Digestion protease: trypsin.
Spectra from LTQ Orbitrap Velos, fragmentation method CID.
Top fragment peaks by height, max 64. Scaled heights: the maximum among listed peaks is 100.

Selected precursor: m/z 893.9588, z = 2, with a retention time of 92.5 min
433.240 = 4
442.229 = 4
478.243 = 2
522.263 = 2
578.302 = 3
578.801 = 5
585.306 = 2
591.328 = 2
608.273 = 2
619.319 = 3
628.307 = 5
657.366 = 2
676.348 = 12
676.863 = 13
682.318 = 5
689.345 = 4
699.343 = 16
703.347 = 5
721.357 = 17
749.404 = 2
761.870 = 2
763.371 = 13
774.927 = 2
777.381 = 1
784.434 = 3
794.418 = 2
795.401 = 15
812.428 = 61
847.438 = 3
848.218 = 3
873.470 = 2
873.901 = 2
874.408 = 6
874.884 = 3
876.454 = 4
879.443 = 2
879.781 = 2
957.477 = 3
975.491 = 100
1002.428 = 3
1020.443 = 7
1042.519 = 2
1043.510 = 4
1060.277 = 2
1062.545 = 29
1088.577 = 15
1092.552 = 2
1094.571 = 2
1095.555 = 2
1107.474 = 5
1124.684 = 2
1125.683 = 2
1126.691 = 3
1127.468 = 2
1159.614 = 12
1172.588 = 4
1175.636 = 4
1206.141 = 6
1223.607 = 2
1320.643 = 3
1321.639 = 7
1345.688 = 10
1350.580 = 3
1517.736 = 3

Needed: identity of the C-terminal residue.
Arginine [R].

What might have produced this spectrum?
* NIDVWAIPEGTLMATR, probability 99%

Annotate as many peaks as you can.
b4 442.229
y4 478.243
y5 591.328
b5 628.307
b6-NH3 682.318
b6 699.343
y7 749.404
a7 784.434
b7-H2O 794.418
b7-NH3 795.401
b7 812.428
y9-H2O 957.477
y9 975.491
y10 1088.577
b10 1095.555
y11 1159.614
y12 1345.688

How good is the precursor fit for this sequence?
The calculated value is m/z 893.9615, and the resulting error is -3.0 ppm.